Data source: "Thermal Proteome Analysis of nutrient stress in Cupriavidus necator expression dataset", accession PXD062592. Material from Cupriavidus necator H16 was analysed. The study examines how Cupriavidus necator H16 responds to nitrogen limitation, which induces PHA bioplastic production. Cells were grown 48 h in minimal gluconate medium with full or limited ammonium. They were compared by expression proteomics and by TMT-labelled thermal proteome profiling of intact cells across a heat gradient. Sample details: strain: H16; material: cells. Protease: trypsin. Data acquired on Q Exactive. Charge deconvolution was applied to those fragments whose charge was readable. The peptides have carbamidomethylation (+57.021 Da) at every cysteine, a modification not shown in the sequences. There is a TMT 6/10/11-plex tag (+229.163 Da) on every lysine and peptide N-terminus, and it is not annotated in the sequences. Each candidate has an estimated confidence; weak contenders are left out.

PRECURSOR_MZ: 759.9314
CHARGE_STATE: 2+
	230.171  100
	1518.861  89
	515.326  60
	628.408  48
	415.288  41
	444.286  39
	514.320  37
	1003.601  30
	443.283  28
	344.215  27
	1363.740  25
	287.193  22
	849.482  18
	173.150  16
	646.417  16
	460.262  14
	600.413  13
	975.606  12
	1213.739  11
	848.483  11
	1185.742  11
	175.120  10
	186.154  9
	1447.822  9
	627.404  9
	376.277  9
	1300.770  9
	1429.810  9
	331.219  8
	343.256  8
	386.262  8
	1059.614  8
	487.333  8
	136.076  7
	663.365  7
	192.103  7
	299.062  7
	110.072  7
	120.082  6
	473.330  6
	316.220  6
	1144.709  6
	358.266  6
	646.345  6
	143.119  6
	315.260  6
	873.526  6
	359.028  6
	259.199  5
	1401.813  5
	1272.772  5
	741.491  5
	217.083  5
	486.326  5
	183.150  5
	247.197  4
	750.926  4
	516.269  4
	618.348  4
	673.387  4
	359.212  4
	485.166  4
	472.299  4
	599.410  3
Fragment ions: 230.17 [intact tag]; 1518.86 [prec]; 1003.60 [b4]; 460.26 [b2]; 975.61 [a4]; 1213.74 [b6]; 1185.74 [a6]; 1300.77 [b7]; 1429.81 [b8]; 331.22 [b1]; 1059.61 [y7]; 646.35 [b3]; 873.53 [y6]; 1401.81 [a8]; 1272.77 [a7]; 750.93 [prec-H2O++]; 516.27 [y5]; 618.35 [a3]
Top hit: TEWKPLSEA - 90%
PTMs: only the fixed ones
Formula: C64[13C]8H113N13[15N]2O20
Monoisotopic mass: 1517.8495 Da
Precursor mass error: -0.9 ppm
Intensity explained: 36%
Backbone bonds with an ion: 7 of 8
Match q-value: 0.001
Species: Cupriavidus necator
Neutral mass: 1517.848 Da
Specificity: one end was not made by the enzyme